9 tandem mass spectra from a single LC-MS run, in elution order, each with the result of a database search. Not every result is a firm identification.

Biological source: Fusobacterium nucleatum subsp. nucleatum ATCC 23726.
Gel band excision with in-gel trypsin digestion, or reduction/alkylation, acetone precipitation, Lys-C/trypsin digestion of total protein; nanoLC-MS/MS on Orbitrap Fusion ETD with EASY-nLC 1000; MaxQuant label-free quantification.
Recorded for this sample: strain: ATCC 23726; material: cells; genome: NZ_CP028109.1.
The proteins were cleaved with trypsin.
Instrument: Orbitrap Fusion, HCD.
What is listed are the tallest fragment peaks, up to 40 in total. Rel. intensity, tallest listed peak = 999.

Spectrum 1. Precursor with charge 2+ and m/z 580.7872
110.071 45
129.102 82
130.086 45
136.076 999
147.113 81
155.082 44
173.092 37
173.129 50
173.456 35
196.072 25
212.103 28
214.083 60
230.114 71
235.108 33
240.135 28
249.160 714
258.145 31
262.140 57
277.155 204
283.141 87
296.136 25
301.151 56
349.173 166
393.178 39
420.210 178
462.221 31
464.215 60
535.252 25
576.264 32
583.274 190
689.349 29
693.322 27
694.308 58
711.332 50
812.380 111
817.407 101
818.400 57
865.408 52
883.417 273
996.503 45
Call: YLATQYASDK as its M+1 isotope
Confidence: 99%
Backbone bonds with an ion: 9 of 9 | Protein: NMT1/THI5-like protein (HMPREF0397_0386, D5RB01) | Observed mass: 1159.560 Da (M+1 peak)
Annotation: y1-H2O at 129.10, y1-NH3 at 130.09, Y immonium at 136.08, y1 at 147.11, int(AT-H2O) at 155.08, int(AT) at 173.09, int(TQ-H2O) at 212.10, int(TQ) at 230.11, int(YA) at 235.11, a2 at 249.16, y2 at 262.14, b2 at 277.16, int(ATQ-H2O) at 283.14, int(ATQ) at 301.15, y3 at 349.17, int(TQY) at 393.18, y4 at 420.21, int(ATQY) at 464.22, y5 at 583.27, y6-H2O at 693.32, y6-NH3 at 694.31, y6 at 711.33, y7 at 812.38, y8-H2O at 865.41, y8 at 883.42, y9 at 996.50

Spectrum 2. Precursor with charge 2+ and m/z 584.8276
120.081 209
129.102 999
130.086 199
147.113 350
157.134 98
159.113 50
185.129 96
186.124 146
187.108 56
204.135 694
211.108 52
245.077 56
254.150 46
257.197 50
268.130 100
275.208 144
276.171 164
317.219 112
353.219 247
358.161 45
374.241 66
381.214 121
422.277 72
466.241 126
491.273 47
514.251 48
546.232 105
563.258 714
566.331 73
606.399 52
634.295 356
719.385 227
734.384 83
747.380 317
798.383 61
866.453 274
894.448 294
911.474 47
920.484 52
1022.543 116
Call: RGFSN(+0.98)AIFKK
Confidence: 98%
Precursor error: +0.5 ppm | Backbone bonds with an ion: 5 of 9 | Protein: Large ribosomal subunit protein uL15 (rplO, Q8RIH5) | Observed mass: 1167.641 Da
Annotation: F immonium at 120.08, y1-H2O at 129.10, y1-NH3 at 130.09, y1 at 147.11, int(AI-CO) at 157.13, int(AI) at 185.13, y2-H2O at 257.20, y2 at 275.21, int(FK) at 276.17, y3 at 422.28, b5-NH3 at 546.23, b5 at 563.26, y5 at 606.40, b6 at 634.30, a7 at 719.39, b7 at 747.38, a8 at 866.45, b8 at 894.45, b9 at 1022.54

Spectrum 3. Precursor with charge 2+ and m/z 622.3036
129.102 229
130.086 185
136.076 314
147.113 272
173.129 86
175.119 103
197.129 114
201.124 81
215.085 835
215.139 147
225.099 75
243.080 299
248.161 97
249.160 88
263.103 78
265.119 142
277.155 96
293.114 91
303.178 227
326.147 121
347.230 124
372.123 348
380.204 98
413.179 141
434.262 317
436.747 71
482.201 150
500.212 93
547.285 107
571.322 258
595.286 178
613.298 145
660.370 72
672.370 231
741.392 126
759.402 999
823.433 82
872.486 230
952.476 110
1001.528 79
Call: C(+39.99)VEISTHSSLK
Confidence: 75%
Lower-ranked matches: other (25%)
Observed mass: 1242.593 Da
Annotation: y1-H2O at 129.10, y1-NH3 at 130.09, y1 at 147.11, int(IS-CO) at 173.13, int(IS) at 201.12, a2 at 215.09, int(HS) at 225.10, b2 at 243.08, y5-H2O++ at 277.16, int(STH) at 326.15, y3 at 347.23, b3 at 372.12, y7++ at 380.20, int(STHS) at 413.18, y4 at 434.26, y8++ at 436.75, y5 at 571.32, parent-H2O++ at 613.30, y6 at 672.37, y7-H2O at 741.39, y7 at 759.40, y8 at 872.49, y9 at 1001.53

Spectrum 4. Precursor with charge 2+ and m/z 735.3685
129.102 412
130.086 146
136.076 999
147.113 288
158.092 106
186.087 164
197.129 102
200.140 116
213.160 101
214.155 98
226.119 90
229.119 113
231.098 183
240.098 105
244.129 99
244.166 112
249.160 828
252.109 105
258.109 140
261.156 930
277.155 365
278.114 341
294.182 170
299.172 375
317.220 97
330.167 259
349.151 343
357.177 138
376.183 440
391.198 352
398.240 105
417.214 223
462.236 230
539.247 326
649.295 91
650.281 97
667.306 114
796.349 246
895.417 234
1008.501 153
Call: IYNALVEQYN(+0.98)NK
Confidence: 95%
Precursor error: +1.8 ppm | Backbone bonds with an ion: 10 of 11 | Protein: Protein translocase subunit SecA (secA, Q8RI93) | Observed mass: 1468.722 Da
Annotation: y1-H2O at 129.10, y1-NH3 at 130.09, Y immonium at 136.08, y1 at 147.11, int(NA-CO) at 158.09, int(NA) at 186.09, int(LV) at 213.16, int(VE) at 229.12, int(EQ-H2O) at 240.10, y2-NH3 at 244.13, a2 at 249.16, int(EQ) at 258.11, y2 at 261.16, b2 at 277.16, int(YN) at 278.11, int(NAL) at 299.17, int(YNA) at 349.15, int(VEQ) at 357.18, y3 at 376.18, b3 at 391.20, int(NALV) at 398.24, b4 at 462.24, y4 at 539.25, y5-NH3 at 650.28, y5 at 667.31, y6 at 796.35, y7 at 895.42, y8 at 1008.50

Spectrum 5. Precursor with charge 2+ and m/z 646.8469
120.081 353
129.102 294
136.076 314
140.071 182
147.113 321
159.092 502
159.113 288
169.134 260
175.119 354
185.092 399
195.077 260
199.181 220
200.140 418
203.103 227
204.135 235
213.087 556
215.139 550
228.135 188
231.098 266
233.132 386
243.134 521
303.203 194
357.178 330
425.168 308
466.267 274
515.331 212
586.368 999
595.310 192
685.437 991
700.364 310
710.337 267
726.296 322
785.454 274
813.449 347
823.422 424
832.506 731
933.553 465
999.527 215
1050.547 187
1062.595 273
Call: ETETFVANIIR
Confidence: 90%
Precursor error: +1.6 ppm | Backbone bonds with an ion: 7 of 10 | Observed mass: 1291.679 Da
Annotation: F immonium at 120.08, y1 at 175.12, a2 at 203.10, b2-H2O at 213.09, b2 at 231.10, y4 at 515.33, y5 at 586.37, y6 at 685.44, y7 at 832.51, y8 at 933.55, y9 at 1062.60

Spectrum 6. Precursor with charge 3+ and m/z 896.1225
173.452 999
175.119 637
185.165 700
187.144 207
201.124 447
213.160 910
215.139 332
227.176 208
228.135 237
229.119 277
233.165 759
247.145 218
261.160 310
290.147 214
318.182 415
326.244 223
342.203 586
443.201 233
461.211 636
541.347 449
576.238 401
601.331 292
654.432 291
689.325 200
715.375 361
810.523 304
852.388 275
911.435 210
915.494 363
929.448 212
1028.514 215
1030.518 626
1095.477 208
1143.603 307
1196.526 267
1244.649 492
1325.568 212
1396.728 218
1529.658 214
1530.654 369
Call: NRGN(+0.98)GGGTLTVEGNLTIDSINPLTDR as its M+1 isotope
Confidence: 80%
Lower-ranked matches: N(+0.98)RGNGGGTLTVEGNLTIDSINPLTDR as its M+1 isotope (10%)
Protein: Autotransporter beta-domain protein (HMPREF0397_1283, D5RDJ8) | Observed mass: 2685.346 Da (M+1 peak)
Annotation (top candidate): y1 at 175.12, y2 at 290.15, b4 at 443.20, y5 at 601.33, y6 at 715.38, b10-H2O at 911.44, y8 at 915.49, b10 at 929.45, b11 at 1028.51, y9 at 1030.52, y10 at 1143.60, y11 at 1244.65

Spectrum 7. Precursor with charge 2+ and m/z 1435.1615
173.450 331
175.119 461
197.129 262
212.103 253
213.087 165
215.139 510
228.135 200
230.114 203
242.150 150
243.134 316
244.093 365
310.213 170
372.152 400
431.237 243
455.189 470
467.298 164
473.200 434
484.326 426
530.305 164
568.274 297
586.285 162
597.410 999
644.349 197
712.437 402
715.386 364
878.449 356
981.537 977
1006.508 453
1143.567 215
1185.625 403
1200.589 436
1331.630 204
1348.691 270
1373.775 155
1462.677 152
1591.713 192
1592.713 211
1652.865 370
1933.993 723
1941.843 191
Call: NEQTLLTQAYDEMMGHQYANVQQR as its M+1 isotope
Confidence: 98%
Backbone bonds with an ion: 16 of 23 | Protein: Outer membrane autotransporter barrel domain protein (HMPREF0397_0489, D5RBA4) | Observed mass: 2868.308 Da (M+1 peak)
Annotation: y1 at 175.12, int(TL-H2O) at 197.13, int(QT-H2O) at 212.10, int(TL) at 215.14, int(VQ) at 228.14, int(QT) at 230.11, b2 at 244.09, b3 at 372.15, y3 at 431.24, b4-H2O at 455.19, b4 at 473.20, y4 at 530.31, b5-H2O at 568.27, b5 at 586.29, y5 at 644.35, y6 at 715.39, y7 at 878.45, y8 at 1006.51, y9 at 1143.57, y10 at 1200.59, y11 at 1331.63, y12 at 1462.68, y13 at 1591.71, y13 iso1 at 1592.71

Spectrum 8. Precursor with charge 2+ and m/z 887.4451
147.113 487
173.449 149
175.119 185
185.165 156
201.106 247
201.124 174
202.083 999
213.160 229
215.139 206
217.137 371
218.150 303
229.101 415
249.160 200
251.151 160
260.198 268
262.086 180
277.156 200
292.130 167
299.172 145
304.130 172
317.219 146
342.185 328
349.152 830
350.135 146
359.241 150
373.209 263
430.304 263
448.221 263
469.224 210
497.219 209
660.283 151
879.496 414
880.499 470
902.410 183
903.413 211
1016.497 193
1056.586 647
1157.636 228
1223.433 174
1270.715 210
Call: MDLHYLEIFYEVAK as its M+3 isotope
Confidence: 85%
Lower-ranked matches: other (15%)
Backbone bonds with an ion: 6 of 13 | Protein: LysR family transcriptional regulator (PSR69_03475, A0AAX3MCG5) | Observed mass: 1772.876 Da (M+3 peak)
Annotation: y1 at 147.11, y2-NH3 at 201.12, y2 at 218.15, y3 at 317.22, a4 at 469.22, b4 at 497.22, b5 at 660.28, b7 at 902.41, b7 iso1 at 903.41

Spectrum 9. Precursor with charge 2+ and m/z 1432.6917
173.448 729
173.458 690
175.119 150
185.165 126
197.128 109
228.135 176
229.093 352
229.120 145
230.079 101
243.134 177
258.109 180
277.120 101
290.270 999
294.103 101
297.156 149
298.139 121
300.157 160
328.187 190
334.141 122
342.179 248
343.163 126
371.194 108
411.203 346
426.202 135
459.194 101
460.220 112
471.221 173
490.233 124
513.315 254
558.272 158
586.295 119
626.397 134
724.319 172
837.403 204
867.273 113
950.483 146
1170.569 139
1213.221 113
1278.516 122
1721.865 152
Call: NNIELYGEFVNLSEAGYIITDETMK as its M+1 isotope
Confidence: 60%
Lower-ranked matches: NNIELYGEFVNLSEAGYILTDETMK as its M+1 isotope (25%); other (15%)
Observed mass: 2863.369 Da (M+1 peak)
Annotation (top candidate): b2 at 229.09, b3 at 342.18, b4 at 471.22, y4-H2O at 490.23, y6 at 724.32, y7 at 837.40, y8 at 950.48, y10 at 1170.57